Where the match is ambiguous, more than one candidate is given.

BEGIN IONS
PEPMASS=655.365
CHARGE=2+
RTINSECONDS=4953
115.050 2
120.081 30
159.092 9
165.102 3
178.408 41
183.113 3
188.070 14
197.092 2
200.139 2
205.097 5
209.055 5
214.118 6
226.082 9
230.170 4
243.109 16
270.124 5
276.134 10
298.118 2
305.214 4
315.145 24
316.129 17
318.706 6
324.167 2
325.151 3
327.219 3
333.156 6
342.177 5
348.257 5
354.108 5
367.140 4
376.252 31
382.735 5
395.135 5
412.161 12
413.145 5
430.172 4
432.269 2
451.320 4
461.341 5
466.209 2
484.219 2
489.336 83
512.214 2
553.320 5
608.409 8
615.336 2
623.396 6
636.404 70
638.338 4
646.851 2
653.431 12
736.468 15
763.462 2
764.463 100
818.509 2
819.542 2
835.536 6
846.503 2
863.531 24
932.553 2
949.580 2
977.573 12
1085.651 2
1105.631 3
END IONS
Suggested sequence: [+304.2071]-ALFQVNQW
Reliability: high
Mods: a TMTpro tag on the N-terminus; Molecular formula: C56[13C]7H93N13[15N]2O15; Taxon: Homo sapiens; Neutral mass: 1308.715 Da; Residues whose order the peaks leave open: none
Matched peaks:
120.081	imm(F)
159.092	imm(W)
205.097	y1
214.118	internal VN
243.109	internal NQ
276.134	internal FQ
305.214	cleaved tag
315.145	y2-H2O
316.129	y2-NH3
333.156	y2
342.177	internal QVN
348.257	a1
376.252	b1
430.172	y3-NH3
461.341	a2
489.336	b2
608.409	a3
636.404	b3
646.851	p-NH3++
736.468	a4
764.463	b4
835.536	a5
846.503	b5-NH3
863.531	b5
949.580	a6
977.573	b6
1105.631	b7

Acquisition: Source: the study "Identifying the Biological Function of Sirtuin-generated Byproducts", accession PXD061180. Sample: Homo sapiens. Experimental condition: strain: HCT116; material: cell lysate; extract: soluble fraction after 48-58 °C heat gradient; multiplexed treatments: water control, O-acetyl-ADP-ribose, ADP-ribose, nicotinamide, NAD, AMP (1 mM each). Digestion enzyme: trypsin. How were the spectra acquired? On Orbitrap Fusion Lumos, using HCD.